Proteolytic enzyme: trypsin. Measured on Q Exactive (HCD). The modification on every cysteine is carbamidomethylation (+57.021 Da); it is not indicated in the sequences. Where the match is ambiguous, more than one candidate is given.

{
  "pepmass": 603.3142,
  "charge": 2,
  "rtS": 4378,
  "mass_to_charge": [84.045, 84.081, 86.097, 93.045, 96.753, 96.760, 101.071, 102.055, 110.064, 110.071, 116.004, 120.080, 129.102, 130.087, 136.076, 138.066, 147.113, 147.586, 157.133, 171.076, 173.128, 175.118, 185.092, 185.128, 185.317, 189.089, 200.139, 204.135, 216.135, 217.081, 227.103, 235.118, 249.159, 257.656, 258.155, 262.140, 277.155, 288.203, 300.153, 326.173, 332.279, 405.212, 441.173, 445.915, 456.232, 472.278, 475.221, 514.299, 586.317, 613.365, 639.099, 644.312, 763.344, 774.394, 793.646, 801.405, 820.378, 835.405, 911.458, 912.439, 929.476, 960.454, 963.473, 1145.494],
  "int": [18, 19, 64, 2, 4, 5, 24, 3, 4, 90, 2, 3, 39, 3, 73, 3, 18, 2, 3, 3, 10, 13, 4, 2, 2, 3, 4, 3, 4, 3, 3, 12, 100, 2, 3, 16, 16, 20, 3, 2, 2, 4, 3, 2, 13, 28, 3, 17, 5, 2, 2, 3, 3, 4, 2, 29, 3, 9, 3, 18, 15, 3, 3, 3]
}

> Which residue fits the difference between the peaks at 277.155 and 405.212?
The gap equals 128.057 and corresponds to glutamine (Q), which has a residue mass of 128.059.

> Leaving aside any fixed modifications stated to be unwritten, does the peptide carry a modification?
None to report.

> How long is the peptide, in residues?
It has 10 residues.

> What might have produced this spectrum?
YIQSQNPIDK [99%]

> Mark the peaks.
- 84.045: immonium Q-NH3
- 84.081: immonium K-NH3
- 86.097: immonium L/I
- 101.071: immonium Q
- 129.102: y1-H2O
- 130.087: y1-NH3
- 136.076: immonium Y
- 147.113: y1
- 249.159: a2
- 262.140: y2
- 277.155: b2
- 326.173: int PID
- 405.212: b3
- 456.232: y8-H2O 2+
- 472.278: y4
- 475.221: b4-NH3
- 586.317: y5
- 801.405: y7
- 911.458: y8-H2O
- 912.439: y8-NH3
- 929.476: y8

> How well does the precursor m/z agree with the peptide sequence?
Using the theoretical m/z of 603.3117, one obtains an error of +4.2 ppm.

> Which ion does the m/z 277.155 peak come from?
The ion b2 accounts for m/z 277.155: the first 2 residues (YI), charge 1+.

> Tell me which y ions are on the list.
y1, y2, y4, y5, y7 and y8.

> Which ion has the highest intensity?
m/z 249.159 is labelled a2, which refers to the first 2 residues (YI), charge 1+, minus CO.